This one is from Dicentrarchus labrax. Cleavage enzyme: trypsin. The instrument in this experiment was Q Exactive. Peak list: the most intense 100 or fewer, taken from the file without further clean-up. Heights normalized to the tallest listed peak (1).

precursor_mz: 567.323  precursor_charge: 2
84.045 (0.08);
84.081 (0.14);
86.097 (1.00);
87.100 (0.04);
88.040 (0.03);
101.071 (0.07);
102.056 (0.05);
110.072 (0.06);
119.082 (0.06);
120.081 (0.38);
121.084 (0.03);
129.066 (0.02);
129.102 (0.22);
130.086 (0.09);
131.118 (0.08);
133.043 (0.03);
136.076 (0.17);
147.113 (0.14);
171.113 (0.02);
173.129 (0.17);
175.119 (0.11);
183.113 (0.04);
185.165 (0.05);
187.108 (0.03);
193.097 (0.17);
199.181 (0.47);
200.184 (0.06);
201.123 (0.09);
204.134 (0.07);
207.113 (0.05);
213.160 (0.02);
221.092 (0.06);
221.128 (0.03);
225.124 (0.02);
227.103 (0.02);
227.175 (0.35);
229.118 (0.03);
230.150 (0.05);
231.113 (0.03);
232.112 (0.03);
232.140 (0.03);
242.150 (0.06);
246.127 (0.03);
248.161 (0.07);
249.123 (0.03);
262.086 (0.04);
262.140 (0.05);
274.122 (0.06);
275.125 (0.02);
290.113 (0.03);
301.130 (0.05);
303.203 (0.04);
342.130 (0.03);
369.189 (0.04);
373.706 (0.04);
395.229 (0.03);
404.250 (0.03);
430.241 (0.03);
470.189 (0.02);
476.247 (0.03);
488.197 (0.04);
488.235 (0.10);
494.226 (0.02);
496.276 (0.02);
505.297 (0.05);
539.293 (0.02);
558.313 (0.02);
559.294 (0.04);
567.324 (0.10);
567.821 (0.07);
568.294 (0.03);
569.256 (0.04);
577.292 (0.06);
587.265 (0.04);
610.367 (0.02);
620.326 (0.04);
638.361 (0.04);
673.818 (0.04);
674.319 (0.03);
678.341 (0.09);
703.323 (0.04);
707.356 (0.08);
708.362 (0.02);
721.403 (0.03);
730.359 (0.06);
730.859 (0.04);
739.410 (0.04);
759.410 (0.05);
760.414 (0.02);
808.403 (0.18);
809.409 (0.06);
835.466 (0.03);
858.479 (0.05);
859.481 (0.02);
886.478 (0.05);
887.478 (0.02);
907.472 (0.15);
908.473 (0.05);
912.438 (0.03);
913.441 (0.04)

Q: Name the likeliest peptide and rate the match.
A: LLVTSDTTVGK (99%)

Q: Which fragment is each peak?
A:
m/z 147.113: y1
m/z 204.134: y2
m/z 303.203: y3
m/z 404.250: y4
m/z 505.297: y5
m/z 620.326: y6
m/z 707.356: y7
m/z 808.403: y8
m/z 907.472: y9
m/z 227.175: b2
m/z 129.102: y1-H2O
m/z 130.086: y1-NH3
m/z 187.108: y2-NH3
m/z 199.181: a2
m/z 558.313: p-H2O 2+
m/z 567.324: p 2+
m/z 84.081: K-NH3 immonium
m/z 86.097: L/I immonium
m/z 88.040: D immonium
m/z 87.100: L/I immonium isotope
m/z 200.184: a2 isotope
m/z 567.821: p 2+ isotope
m/z 708.362: y7 isotope
m/z 809.409: y8 isotope
m/z 908.473: y9 isotope

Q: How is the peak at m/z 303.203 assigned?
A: The ion observed at m/z 303.203 is y3. It represents the last 3 residues (VGK), charge 1+.

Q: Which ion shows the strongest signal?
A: m/z: 86.097 | Ion: L/I immonium | Description: the immonium ion of leucine or isoleucine

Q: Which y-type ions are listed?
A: y1, y2, y3, y4, y5, y6, y7, y8 and y9.

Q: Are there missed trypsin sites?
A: None.